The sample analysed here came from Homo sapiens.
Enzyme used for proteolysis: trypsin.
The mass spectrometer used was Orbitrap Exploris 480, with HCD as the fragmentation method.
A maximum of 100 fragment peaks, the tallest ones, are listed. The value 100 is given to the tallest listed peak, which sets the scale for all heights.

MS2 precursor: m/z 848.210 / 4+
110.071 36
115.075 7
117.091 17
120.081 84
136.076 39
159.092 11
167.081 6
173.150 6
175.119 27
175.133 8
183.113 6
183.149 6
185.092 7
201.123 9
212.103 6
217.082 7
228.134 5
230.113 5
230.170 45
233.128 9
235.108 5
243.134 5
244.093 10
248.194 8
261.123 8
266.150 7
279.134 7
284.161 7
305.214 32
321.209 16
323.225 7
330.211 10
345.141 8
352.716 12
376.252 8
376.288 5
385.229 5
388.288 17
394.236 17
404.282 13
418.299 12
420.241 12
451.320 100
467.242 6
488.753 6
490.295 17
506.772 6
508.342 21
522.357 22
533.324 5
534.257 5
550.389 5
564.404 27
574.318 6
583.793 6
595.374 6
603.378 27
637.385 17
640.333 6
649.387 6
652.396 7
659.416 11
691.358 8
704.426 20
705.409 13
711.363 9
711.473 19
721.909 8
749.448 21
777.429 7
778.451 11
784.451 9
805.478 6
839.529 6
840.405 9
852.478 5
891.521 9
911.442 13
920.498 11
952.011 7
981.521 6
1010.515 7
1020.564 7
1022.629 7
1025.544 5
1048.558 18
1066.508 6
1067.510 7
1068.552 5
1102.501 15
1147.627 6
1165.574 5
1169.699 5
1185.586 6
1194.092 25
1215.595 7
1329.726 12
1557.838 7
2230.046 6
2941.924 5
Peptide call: (+304.21)-AAEDYGVIK(+304.21)TDMFQTVDLFEGK(+304.21) (99%)
Modifications: a TMTpro tag on the N-terminus, a TMTpro tag on K9 and a TMTpro tag on K22
Calculated monoisotopic mass: 3388.8046 Da
Bonds covered: 11 of 21
From protein: Transgelin (TAGLN, Q01995)
Location: 100-121
Protein's organism: Homo sapiens
Precursor neutral mass: 3388.811 Da
What each peak is:
mz,ion
451.320,y_1
508.342,y_2
637.385,y_3
784.451,y_4
376.252,b_1
691.358,b_4
911.442,b_6
1010.515,b_7
778.451,b_9 2+
952.011,b_12 2+
1025.544,b_13 2+
649.387,internal-K(+304.21)TD
120.081,imm(F)
136.076,imm(Y)
305.214,cleaved tag
Probably co-isolated: (+304.21)-DAGYEFDIC(+57.02)FTSVQK(+304.21)R (3+), giving y_1 175.119, b_4 711.363, b_5 840.405, y_6 1022.629, b_7 1102.501, y_7 1169.699, y_8 1329.726, y_10 1557.838